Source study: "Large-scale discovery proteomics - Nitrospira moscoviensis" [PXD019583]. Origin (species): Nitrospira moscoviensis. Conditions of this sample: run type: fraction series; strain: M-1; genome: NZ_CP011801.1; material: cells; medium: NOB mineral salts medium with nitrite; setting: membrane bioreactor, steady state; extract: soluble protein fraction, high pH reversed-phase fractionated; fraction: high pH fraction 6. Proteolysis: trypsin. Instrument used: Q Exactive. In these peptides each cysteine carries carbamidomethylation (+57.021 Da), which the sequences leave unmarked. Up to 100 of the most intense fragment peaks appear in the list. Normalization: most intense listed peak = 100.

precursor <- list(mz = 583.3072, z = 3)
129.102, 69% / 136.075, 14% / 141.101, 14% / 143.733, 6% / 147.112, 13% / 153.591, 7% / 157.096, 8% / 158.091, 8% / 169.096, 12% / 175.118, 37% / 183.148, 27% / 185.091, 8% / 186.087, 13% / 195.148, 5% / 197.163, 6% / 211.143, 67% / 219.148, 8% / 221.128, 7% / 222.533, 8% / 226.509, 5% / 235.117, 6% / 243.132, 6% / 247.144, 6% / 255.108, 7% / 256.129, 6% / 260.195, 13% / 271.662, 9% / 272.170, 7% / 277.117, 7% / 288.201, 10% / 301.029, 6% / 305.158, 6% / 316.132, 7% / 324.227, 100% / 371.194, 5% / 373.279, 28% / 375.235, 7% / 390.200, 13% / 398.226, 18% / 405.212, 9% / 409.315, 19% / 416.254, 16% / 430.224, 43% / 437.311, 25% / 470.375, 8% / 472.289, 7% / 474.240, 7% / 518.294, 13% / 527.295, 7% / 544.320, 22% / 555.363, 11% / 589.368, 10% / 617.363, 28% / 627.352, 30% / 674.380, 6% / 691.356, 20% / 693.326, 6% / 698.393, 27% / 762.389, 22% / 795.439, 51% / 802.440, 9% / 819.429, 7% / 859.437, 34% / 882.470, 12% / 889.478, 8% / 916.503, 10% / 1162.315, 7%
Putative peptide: KFELVGQSPAM(+15.99)QQLR (99%)
Calculated monoisotopic mass: 1746.9087 Da; Bonds covered: 12 of 14; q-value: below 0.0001; Protein match: Nitrogen assimilation regulatory protein NtrX (ntrX, A0A0K2G9K9); Location: 137-151; Measured neutral mass: 1746.900 Da
Annotated peaks: 795.439 y_7-CH4SO; 430.224 y_7^2; 175.118 y_1; 859.437 y_7; 627.352 y_5-CH4SO; 617.363 b_5; 698.393 y_6-CH4SO; 762.389 y_6; 544.320 y_4; 691.356 y_5; 398.226 y_7-CH4SO^2; 416.254 y_3; 518.294 b_4; 390.200 int FEL; 882.470 y_8-CH4SO; 589.368 a_5; 288.201 y_2; 802.440 b_7; 405.212 b_3; 158.091 y_1-NH3; 889.478 b_8; 316.132 int PAM(+15.99); 527.295 y_4-NH3; 256.129 int SPA; 674.380 b_6